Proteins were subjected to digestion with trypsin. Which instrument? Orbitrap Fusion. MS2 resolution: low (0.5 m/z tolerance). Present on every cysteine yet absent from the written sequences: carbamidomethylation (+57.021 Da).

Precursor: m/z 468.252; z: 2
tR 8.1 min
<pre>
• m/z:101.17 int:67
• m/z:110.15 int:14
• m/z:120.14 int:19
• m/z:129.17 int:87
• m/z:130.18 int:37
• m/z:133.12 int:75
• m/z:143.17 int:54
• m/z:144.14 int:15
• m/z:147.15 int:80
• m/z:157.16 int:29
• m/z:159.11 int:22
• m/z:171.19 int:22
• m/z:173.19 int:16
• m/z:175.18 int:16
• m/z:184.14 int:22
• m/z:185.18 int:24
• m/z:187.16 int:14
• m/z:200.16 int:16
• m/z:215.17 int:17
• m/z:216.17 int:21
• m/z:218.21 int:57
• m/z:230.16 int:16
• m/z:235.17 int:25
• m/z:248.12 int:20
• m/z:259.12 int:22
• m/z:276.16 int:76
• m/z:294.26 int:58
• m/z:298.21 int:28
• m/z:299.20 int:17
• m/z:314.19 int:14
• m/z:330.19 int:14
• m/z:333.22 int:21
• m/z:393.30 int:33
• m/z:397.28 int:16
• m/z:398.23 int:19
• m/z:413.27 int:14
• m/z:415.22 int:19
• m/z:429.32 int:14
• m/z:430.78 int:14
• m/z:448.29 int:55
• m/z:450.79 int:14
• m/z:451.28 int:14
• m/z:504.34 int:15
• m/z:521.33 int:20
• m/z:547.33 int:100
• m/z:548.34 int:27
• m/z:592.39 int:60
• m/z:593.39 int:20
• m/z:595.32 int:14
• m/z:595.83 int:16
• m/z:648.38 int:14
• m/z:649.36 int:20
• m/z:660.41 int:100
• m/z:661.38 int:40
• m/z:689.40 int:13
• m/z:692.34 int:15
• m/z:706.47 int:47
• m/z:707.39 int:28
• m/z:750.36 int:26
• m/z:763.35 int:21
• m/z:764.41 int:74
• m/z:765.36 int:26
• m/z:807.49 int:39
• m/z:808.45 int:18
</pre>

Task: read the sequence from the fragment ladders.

The precursor appears at m/z 468.252 with charge 2+; its neutral mass is 934.489 Da.

From the C-terminus, the y series, with water plus one proton (19.018) as its origin:
y1 147.15: +128.13 = K/Q
y2 294.26: +147.11 = F
y3 393.30: +99.04 = V
y4 521.33: +128.03 = K/Q
y5 592.39: +71.06 = A
y6 706.47: +114.08 = N
y7 807.49: +101.02 = T
Between the last y ion and the whole peptide (MH+): 128.01 = a gap that may be K/Q, or A + G (this step gives no order)

Here is the b series, read from the N-terminus and starting from a proton (1.007):
b ion 230.16: +229.15 = a gap that may be D + N, or K/Q + T (this step gives no order)
b ion 415.22: +185.06 = a gap that may be A + N, or G + K/Q (this step gives no order)

These steps get as far as <128.01>TNA(K/Q)VF(K/Q), leaving the gaps open.

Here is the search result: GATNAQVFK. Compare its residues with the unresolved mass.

128.01: GA, 128.059 by calculation
Peptide mass: 934.487 Da (calculated).

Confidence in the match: 99%
Annotation:
y1 147.15
y2 294.26
y3 393.30
y4 521.33
y5 592.39
y6 706.47
y7 807.49
b3 230.16
b5 415.22
y2-H2O 276.16
y4-NH3 504.34
y6-NH3 689.40
b5-H2O 397.28
b5-NH3 398.23
a2 101.17
b2 or y1-H2O 129.17
imm. F 120.14
y5 13C 593.39
y6 13C 707.39
y7 13C 808.45